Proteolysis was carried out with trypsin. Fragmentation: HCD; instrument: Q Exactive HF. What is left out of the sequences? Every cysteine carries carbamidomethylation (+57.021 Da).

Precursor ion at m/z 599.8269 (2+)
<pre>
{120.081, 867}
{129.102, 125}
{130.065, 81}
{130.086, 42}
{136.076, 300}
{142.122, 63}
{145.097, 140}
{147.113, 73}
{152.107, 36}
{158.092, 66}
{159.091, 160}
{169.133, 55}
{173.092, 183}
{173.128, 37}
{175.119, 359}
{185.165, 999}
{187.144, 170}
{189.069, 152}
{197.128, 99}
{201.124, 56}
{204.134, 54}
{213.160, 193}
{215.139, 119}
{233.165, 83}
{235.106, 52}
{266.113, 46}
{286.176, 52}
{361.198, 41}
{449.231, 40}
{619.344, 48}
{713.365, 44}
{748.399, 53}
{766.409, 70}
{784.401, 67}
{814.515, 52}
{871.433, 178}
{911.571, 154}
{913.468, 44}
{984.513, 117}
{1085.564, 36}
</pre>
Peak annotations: y(1) 147.113, y(2) 204.134, y(5) 449.231, y(7) 619.344, y(8) 766.409, y(9) 913.468, b(2) 173.092, b(3) 286.176, y(1)-H2O 129.102, y(1)-NH3 130.086, y(8)-H2O 748.399, a(2) 145.097, F immonium 120.081
Proposed peptide: TALFFGLSGTGK - very high
Mods: none
Chemical formula: C56H87N13O16
Theoretical neutral mass: 1197.6394 Da
Backbone bonds with an ion: 7 of 11
Measured neutral mass: 1197.639 Da